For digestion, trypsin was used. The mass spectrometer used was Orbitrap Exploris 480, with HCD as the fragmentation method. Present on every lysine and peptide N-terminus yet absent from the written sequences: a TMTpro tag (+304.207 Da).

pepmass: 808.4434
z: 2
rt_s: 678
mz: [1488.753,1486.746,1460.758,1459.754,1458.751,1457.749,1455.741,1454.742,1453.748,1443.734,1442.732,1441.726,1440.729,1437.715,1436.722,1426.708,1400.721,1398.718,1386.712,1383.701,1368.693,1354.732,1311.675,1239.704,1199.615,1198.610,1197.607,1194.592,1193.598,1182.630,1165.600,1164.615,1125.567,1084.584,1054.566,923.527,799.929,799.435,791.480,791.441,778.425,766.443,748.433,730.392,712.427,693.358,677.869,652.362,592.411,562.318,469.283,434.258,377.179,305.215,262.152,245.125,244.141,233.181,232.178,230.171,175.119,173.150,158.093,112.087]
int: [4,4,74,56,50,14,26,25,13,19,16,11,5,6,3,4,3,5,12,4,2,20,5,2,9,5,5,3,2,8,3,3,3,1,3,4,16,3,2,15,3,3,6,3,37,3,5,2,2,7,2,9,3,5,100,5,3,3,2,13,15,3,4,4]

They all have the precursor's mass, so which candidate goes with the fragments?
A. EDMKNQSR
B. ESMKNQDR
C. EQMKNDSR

The answer is C. Compare the matched b and y ions: 6 for A, 3 for B and 12 for C.

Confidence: near certain
Fragment ions: y1 (175.119), y2 (262.152), y3 (377.179), y5 (923.527), y6 (1054.566), y7 (1182.630), b1 (434.258), b2 (562.318), b3 (693.358), b5 (1239.704), b6 (1354.732), b6^2 (677.869), y1-NH3 (158.093), y2-H2O (244.141), y2-NH3 (245.125), y7-H2O (1164.615), y7-NH3 (1165.600), precursor-H2O^2 (799.435), precursor-NH3^2 (799.929), imm R-NH3 (112.087), cleaved tag (305.215)